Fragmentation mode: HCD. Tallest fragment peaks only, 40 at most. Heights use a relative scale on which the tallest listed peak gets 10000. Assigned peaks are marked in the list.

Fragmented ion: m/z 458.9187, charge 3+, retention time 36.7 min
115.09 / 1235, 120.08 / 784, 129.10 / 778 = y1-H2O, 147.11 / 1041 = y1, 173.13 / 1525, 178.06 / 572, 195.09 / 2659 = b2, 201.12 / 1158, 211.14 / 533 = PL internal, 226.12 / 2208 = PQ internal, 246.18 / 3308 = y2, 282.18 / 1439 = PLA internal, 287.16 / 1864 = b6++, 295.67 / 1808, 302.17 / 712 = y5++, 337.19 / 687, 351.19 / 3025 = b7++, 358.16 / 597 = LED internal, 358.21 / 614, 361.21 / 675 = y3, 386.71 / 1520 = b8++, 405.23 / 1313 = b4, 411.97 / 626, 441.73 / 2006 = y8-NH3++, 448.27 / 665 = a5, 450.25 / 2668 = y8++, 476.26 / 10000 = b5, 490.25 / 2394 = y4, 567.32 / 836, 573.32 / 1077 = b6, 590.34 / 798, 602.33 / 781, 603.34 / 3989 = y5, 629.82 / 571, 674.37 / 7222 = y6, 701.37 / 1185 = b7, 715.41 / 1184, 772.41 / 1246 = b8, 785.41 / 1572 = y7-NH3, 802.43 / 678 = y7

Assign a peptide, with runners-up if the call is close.
GHPLAPQALEDVK, probability 99%